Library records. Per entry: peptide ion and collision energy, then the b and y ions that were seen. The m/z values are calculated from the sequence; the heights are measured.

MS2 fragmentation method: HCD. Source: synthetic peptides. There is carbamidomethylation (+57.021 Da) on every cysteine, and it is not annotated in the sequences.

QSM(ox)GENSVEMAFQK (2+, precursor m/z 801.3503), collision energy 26
1386.603(263) "y12" / 1239.567(736) "y11" / 1182.546(210) "y10" / 1053.503(999) "y9"
939.460(631) "y8" / 852.428(421) "y7" / 753.360(894) "y6" / 693.805(315) "y12^2"
624.317(631) "y5" / 549.197(105) "b5" / 493.277(631) "y4" / 422.240(631) "y3"
363.133(105) "b3" / 275.171(263) "y2" / 216.098(210) "b2" / 147.113(473) "y1"

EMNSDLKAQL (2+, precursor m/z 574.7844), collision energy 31
1017.467(150) "b9" / 888.479(999) "y8" / 774.436(759) "y7" / 687.404(589) "y6"
577.192(60) "b5" / 572.377(619) "y5" / 459.293(609) "y4" / 444.743(40) "y8^2"
375.133(120) "b3" / 331.198(130) "y3" / 261.090(460) "b2" / 260.160(160) "y2"
132.102(589) "y1"

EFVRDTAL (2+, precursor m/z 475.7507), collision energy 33
821.452(220) "y7" / 819.400(370) "b7" / 748.362(270) "b6" / 674.383(629) "y6"
647.315(100) "b5" / 575.315(330) "y5" / 532.288(60) "b4" / 277.118(80) "b2"
203.139(220) "y2" / 132.102(999) "y1"

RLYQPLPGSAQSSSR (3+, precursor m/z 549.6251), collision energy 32
876.417(999) "y9" / 779.364(110) "y8" / 771.451(190) "b6" / 722.343(50) "y7"
635.311(30) "y6" / 564.274(50) "y5" / 561.314(889) "b4" / 438.712(210) "y9^2"
436.215(40) "y4" / 433.256(80) "b3" / 349.183(10) "y3" / 329.687(70) "b5^2"
281.161(200) "b4^2" / 270.192(20) "b2" / 175.119(10) "y1"

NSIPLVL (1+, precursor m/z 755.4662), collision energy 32
624.372(40) "b6" / 554.391(20) "y5" / 525.303(30) "b5" / 441.307(999) "y4"
412.219(60) "b4" / 344.254(50) "y3" / 315.166(380) "b3" / 231.170(320) "y2"
202.082(190) "b2"

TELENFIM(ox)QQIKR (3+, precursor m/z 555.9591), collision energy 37
1193.646(40) "y9" / 1079.603(50) "y8" / 932.535(150) "y7" / 819.451(320) "y6"
734.336(10) "b6" / 718.390(50) "y11^2" / 672.415(330) "y5" / 661.848(60) "y10^2"
597.327(130) "y9^2" / 587.267(20) "b5" / 544.357(180) "y4" / 540.305(110) "y8^2"
473.224(10) "b4" / 466.771(140) "y7^2" / 416.298(150) "y3" / 410.229(130) "y6^2"
344.182(60) "b3" / 336.711(10) "y5^2" / 303.214(200) "y2" / 231.098(999) "b2"
175.119(360) "y1"

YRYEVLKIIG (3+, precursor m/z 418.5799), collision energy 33
952.525(230) "b7" / 824.430(480) "b6" / 711.346(270) "b5" / 612.278(999) "b4"
543.386(140) "y5" / 533.308(270) "b8^2" / 483.235(230) "b3" / 430.302(160) "y4"
320.172(430) "b2" / 306.642(60) "b4^2" / 302.207(20) "y3" / 272.197(30) "y5^2"
189.123(100) "y2"